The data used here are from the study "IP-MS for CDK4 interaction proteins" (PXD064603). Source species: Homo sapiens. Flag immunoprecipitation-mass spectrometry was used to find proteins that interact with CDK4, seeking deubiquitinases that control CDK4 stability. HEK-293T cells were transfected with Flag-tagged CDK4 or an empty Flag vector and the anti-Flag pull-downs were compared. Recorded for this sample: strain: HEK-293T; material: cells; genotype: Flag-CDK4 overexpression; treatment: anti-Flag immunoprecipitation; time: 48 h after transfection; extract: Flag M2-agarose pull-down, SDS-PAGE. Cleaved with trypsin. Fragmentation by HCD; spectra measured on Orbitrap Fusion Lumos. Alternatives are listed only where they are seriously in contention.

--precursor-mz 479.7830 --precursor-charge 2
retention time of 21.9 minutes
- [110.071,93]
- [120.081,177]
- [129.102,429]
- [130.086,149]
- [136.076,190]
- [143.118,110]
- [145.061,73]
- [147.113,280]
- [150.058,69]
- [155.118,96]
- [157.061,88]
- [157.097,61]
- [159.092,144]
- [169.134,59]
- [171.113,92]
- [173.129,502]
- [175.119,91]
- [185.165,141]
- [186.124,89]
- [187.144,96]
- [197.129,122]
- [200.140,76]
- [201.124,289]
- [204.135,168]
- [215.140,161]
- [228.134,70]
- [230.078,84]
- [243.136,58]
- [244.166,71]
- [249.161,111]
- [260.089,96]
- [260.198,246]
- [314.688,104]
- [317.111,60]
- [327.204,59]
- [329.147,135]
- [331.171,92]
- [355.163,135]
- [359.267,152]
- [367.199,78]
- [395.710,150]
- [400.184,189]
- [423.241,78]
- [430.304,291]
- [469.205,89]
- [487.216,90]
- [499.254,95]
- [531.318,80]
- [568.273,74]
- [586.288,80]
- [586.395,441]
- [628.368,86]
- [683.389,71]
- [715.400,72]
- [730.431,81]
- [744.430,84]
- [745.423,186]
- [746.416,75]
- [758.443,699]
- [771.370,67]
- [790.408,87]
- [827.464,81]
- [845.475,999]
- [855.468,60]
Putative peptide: LSD(cam)GVAVLK
Est. probability: 75%
Precursor neutral mass: 957.551 Da
Assignments: y1-H2O = 129.102; y1-NH3 = 130.086; internal VA-CO = 143.118; y1 = 147.113; internal GV = 157.097; internal VA = 171.113; a2 = 173.129; b2 = 201.124; internal GVA = 228.134; internal D(cam)G = 230.078; internal SD(cam) = 260.089; y2 = 260.198; internal SD(cam)G = 317.111; internal GVAV = 327.204; internal D(cam)GV = 329.147; b3-H2O = 355.163; y3 = 359.267; internal D(cam)GVA = 400.184; y8++ = 423.241; y4 = 430.304; y6 = 586.395; y7 = 758.443; y8-H2O = 827.464; y8 = 845.475